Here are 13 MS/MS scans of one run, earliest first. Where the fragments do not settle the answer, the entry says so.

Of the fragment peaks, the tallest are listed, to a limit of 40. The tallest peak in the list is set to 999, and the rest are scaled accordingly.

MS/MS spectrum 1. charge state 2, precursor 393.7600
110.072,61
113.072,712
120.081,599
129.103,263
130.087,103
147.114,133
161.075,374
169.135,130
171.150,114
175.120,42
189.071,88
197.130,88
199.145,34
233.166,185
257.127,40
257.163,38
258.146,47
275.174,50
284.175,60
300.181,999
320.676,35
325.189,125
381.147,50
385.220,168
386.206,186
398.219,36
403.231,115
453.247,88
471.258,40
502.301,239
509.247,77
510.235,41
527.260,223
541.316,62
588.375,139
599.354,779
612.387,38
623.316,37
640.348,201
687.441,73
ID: VVEALKK
Confidence: low, 40%
Peak assignments: 129.103: y1-H2O, 588.375: y5, 147.114: y1, 171.150: a2, 130.087: y1-NH3, 687.441: y6, 199.145: b2

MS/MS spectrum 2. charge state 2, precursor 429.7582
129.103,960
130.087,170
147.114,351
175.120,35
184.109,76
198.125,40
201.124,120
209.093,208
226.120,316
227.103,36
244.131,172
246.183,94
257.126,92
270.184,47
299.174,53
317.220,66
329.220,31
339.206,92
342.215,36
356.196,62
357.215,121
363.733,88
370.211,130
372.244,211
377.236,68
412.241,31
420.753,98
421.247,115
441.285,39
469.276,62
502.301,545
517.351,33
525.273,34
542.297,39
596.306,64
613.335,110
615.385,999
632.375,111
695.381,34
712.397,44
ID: unknown

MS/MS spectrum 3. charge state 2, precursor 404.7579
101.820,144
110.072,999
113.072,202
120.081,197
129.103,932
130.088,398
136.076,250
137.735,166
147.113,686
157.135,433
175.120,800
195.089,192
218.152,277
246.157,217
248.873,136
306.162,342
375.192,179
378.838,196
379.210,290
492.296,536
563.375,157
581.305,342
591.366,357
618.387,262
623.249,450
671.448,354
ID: HGLALVAK
Confidence: high, 95%
Peak assignments: 110.072: H immonium, 129.103: y1-H2O, 147.113: y1, 492.296: b5, 130.088: y1-NH3, 591.366: b6, 671.448: y7, 379.210: b4, 218.152: y2, 195.089: b2

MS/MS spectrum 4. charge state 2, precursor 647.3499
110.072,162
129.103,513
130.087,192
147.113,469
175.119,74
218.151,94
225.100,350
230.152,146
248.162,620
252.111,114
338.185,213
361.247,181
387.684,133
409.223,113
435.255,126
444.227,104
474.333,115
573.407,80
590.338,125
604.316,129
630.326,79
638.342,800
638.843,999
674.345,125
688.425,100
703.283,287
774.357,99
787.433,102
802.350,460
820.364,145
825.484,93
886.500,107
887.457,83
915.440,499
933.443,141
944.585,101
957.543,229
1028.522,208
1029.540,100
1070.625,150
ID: HSEHSLELTLK
Confidence: low, 45%
Also possible: HSEHSLELLTK (very low, 20%)
Two adjacent residues could be the other way round.
Peak assignments, assuming the first: 638.843: precursor-H2O++ 13C, 638.342: precursor-H2O++, 129.103: y1-H2O, 915.440: b8-H2O, 147.113: y1, 802.350: b7-H2O, 225.100: b2, 338.185: internal-HSL, 130.087: y1-NH3, 361.247: y3, 110.072: H immonium, 820.364: b7, 933.443: b8, 474.333: y4

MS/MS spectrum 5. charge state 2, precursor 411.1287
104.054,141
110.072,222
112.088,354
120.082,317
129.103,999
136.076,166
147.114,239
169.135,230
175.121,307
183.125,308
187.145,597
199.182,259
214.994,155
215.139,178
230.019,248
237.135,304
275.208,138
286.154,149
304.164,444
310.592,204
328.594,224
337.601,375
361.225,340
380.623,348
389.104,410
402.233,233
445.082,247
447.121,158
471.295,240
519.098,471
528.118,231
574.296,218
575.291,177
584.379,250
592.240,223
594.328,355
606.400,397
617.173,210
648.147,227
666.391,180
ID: no peptide assigned

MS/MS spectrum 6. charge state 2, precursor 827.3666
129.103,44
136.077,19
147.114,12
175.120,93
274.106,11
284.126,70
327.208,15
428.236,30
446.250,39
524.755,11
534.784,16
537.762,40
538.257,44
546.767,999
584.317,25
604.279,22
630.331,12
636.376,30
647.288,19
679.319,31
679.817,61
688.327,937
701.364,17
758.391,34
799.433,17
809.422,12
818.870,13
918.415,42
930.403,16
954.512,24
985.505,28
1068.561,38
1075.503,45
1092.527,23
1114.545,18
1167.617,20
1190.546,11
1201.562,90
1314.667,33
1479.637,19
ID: YDPADPTWFDRDR
Confidence: moderate, 70%
Peak assignments: 546.767: y8++, 688.327: y11++, 175.120: y1, 284.126: internal-DPA, 679.817: y11-NH3++, 1075.503: y8-NH3, 538.257: y8-NH3++, 537.762: y8-H2O++, 446.250: y3, 679.319: y11-H2O++, 428.236: y3-H2O, 1092.527: y8, 604.279: y9++, 136.077: Y immonium, 647.288: internal-PTWFD, 1479.637: b12

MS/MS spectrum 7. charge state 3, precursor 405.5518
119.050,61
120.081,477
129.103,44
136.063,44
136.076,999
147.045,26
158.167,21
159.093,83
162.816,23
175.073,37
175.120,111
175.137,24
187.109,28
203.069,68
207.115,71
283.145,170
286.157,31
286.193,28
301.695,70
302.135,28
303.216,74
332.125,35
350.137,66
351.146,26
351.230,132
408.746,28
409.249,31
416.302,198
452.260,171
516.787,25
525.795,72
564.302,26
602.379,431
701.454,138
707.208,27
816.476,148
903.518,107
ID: unidentified

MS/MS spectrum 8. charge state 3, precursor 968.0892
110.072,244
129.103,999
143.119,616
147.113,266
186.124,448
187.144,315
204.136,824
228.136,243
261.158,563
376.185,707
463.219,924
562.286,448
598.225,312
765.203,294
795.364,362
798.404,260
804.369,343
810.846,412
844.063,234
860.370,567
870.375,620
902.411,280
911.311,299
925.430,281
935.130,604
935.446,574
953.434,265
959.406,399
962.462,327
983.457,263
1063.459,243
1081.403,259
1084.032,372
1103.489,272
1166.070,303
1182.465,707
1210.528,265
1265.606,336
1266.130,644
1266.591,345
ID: unassigned

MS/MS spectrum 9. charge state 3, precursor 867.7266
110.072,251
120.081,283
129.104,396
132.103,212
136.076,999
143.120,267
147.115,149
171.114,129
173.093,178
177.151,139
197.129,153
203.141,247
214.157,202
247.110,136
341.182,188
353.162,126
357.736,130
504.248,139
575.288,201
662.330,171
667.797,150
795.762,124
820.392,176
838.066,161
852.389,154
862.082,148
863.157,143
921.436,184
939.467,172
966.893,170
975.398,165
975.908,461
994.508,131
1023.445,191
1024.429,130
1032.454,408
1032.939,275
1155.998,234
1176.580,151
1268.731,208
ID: none found

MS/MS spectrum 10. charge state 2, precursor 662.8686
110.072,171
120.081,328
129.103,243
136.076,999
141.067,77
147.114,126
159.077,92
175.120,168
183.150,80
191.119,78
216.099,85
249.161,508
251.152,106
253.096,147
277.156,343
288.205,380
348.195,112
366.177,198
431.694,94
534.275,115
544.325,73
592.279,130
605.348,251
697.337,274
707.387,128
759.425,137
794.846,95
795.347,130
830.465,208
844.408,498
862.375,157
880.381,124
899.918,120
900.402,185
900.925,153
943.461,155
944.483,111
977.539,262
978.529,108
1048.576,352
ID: LYAFAEQLIEK
Confidence: high, 85%
Peak assignments: 136.076: Y immonium, 249.161: a2, 1048.576: y9, 277.156: b2, 120.081: F immonium, 977.539: y8, 129.103: y1-H2O, 830.465: y7, 759.425: y6, 147.114: y1, 348.195: b3
Another precursor seems to contribute: DHIPDSQSYVFYMDIR (3+), giving 175.120: y1, 253.096: b2, 288.205: y2, 366.177: b3, 534.275: y4, 697.337: y5, 844.408: y6, 880.381: b8

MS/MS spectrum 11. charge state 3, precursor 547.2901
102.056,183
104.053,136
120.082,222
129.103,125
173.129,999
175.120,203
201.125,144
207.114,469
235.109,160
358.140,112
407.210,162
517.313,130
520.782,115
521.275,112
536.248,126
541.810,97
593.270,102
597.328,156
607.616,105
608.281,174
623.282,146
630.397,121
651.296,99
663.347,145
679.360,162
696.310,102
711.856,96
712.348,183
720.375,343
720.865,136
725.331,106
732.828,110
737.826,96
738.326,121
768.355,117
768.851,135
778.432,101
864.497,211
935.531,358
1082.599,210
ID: unknown

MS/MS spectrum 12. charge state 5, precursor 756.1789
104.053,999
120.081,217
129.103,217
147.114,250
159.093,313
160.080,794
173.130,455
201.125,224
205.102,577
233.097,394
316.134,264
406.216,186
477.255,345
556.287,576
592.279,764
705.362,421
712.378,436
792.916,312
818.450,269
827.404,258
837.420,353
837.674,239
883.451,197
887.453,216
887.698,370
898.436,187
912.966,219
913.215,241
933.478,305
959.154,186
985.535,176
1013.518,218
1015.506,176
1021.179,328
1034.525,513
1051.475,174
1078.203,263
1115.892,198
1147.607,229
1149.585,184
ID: unknown

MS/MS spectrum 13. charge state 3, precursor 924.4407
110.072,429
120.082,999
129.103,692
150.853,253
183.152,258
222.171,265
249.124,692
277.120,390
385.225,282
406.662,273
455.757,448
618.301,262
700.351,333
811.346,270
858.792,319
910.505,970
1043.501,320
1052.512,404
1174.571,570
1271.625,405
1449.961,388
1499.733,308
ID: EFFGTSQLSQFMDQTNPLSEVTHK
Confidence: high, 90%
Peak assignments: 120.082: F immonium, 910.505: y8, 249.124: a2, 129.103: y1-H2O, 1174.571: y21++, 455.757: y8++, 110.072: H immonium, 277.120: b2, 1043.501: y18-NH3++, 1499.733: y13, 385.225: y3

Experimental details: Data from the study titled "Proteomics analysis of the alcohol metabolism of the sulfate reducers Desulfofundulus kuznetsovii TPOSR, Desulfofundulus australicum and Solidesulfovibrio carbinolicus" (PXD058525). The digestion used trypsin. The spectra come from Orbitrap Exploris 480, and fragmentation was by HCD.